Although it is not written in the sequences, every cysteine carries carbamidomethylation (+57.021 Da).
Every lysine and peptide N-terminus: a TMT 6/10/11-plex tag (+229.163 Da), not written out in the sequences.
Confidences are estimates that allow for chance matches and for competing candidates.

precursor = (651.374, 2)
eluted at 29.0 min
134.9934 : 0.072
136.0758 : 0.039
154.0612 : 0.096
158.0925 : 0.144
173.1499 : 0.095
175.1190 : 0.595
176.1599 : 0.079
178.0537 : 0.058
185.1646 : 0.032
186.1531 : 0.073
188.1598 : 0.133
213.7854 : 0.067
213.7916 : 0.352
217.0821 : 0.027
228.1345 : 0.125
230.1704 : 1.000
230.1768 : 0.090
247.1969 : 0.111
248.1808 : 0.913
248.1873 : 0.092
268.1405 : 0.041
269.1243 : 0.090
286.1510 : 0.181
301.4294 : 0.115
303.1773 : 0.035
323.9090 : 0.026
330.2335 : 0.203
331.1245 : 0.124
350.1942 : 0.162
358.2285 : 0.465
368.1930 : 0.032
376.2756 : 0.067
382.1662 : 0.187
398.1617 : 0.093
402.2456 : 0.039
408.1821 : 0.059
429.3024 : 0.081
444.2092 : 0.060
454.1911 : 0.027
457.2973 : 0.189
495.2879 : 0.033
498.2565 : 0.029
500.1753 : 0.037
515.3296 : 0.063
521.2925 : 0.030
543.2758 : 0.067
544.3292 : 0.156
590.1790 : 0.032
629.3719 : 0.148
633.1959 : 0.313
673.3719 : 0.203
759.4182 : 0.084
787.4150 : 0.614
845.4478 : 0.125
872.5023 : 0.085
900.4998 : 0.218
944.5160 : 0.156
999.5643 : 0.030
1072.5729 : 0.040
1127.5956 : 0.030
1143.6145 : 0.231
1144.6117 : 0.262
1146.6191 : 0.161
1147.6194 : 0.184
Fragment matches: [(175.12, "y1"), (303.18, "y2"), (402.25, "y3"), (515.33, "y4"), (629.37, "y5"), (845.45, "y7"), (944.52, "y8"), (358.23, "b1"), (457.30, "b2"), (544.33, "b3"), (673.37, "b4"), (787.42, "b5"), (900.50, "b6"), (999.56, "b7"), (158.09, "y1-NH3"), (286.15, "y2-NH3"), (330.23, "a1"), (429.30, "a2"), (759.42, "a5"), (872.50, "a6"), (331.12, "internal-SEN"), (444.21, "internal-SENL"), (230.17, "tag ion")]
Peptide: QVSENLVQR
How sure: very strong, 99%
Modifications: only the fixed ones; Formula: C52[13C]4H97N16[15N]O18; Matched intensity: 51%; Backbone bonds with an ion: 8 of 8; Species: Mus musculus; Neutral mass: 1300.733 Da; Residues whose order the peaks leave open: none

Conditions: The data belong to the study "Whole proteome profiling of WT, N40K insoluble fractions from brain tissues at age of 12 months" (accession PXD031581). The sample under study is from Mus musculus. Sample details: run type: fraction series; material: hippocampus; time: 12 months of age; extract: RIPA-insoluble fraction (8 M urea, 2% SDS); tmt mix: wild type and N40K transgenic; fraction: 33. Protein digestion was performed with trypsin. MS instrument: Q Exactive HF | fragmentation: HCD.